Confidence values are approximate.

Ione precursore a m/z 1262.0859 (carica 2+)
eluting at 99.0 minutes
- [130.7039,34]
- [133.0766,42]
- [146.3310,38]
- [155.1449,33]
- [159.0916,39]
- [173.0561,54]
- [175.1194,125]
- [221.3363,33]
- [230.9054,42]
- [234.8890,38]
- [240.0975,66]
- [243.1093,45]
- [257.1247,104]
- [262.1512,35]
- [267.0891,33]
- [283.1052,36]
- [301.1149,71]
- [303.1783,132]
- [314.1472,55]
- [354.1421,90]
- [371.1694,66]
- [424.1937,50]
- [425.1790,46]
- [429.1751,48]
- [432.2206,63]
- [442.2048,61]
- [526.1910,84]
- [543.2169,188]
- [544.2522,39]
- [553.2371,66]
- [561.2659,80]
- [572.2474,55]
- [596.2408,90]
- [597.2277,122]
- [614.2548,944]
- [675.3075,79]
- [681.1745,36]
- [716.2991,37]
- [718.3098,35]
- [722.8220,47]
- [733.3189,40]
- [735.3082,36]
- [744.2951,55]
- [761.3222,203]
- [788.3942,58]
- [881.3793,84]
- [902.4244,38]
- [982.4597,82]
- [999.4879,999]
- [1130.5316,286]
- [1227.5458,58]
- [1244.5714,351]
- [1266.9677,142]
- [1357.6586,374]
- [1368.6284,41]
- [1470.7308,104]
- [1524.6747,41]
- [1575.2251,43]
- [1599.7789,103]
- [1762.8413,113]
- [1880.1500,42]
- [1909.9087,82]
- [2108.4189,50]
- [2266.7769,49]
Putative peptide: [Carbamyl]-EQQNAFYEILNMPNLNEEQR
Probability: 90%
Modified residues: carbamylation on the N-terminus
Theoretical neutral mass: 2522.1496 Da
Mass error: +3.0 ppm
Precursor neutral mass: 2522.157 Da
Residues whose order the peaks leave open: P13-N14
Fragment assignments: 175.1194 [y(1)], 303.1783 [y(2)], 432.2206 [y(3)], 561.2659 [y(4)], 675.3075 [y(5)], 788.3942 [y(6)], 999.4879 [y(8)], 1130.5316 [y(9)], 1244.5714 [y(10)], 1357.6586 [y(11)], 1470.7308 [y(12)], 1599.7789 [y(13)], 1762.8413 [y(14)], 1909.9087 [y(15)], 173.0561 [b(1)], 301.1149 [b(2)], 429.1751 [b(3)], 543.2169 [b(4)], 614.2548 [b(5)], 761.3222 [b(6)], 1524.6747 [b(12)], 982.4597 [y(8)-NH3], 1227.5458 [y(10)-NH3], 283.1052 [b(2)-H2O], 526.1910 [b(4)-NH3], 596.2408 [b(5)-H2O], 597.2277 [b(5)-NH3], 744.2951 [b(6)-NH3], 243.1093 [internal QN], 257.1247 [internal QQ], 314.1472 [internal QNA], 371.1694 [internal QQN], 442.2048 [internal QQNA]

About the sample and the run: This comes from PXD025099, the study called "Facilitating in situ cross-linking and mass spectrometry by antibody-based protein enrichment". Source species: Homo sapiens. Recorded for this sample: treatment: no cross-linker; extract: anti-CCT antibody immunoprecipitation. Protease for the digest: trypsin. Instrument used: Q Exactive HF. Fragmentation used: HCD.